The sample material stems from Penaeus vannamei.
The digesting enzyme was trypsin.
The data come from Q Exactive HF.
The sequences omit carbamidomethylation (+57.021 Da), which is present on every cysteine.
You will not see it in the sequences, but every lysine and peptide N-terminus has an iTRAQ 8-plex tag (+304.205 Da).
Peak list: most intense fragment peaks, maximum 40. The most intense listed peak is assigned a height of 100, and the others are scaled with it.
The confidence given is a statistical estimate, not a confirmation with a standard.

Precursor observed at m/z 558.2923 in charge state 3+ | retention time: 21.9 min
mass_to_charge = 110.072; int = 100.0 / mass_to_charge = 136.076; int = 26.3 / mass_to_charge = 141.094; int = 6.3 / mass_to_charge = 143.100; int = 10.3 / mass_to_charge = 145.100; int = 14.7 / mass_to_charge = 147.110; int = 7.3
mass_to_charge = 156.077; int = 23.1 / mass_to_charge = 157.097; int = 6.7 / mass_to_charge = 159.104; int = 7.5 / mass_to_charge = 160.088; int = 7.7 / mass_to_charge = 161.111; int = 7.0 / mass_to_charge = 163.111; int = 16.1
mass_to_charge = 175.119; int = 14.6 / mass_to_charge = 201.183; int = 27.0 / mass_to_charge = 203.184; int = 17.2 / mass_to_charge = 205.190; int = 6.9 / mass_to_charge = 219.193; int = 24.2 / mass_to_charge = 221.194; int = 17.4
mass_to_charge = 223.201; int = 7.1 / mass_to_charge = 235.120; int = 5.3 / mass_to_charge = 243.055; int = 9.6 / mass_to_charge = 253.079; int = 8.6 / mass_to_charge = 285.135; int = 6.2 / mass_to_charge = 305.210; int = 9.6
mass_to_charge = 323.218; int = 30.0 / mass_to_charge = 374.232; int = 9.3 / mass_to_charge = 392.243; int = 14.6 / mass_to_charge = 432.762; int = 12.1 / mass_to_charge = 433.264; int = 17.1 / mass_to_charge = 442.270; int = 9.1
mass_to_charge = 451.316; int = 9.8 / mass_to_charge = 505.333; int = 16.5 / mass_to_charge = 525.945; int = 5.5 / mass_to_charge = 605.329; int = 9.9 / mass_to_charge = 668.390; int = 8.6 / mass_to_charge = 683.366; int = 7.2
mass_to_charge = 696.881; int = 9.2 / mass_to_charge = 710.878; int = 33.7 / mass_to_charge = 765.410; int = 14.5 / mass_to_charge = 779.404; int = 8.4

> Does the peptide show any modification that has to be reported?
No modification to report.

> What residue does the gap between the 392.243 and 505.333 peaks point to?
A residue mass of 113.084, that of leucine or isoleucine (L/I), matches the observed gap of 113.090.

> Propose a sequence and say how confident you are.
* SLYEQQRPNHP | 0.98

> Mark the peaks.
  110.072 imm H
  710.878 b9++
  136.076 imm Y
  505.333 b2
  392.243 b1
  605.329 b7++
  305.210 cleaved tag
  668.390 b3
  779.404 b10++
  235.120 y2-H2O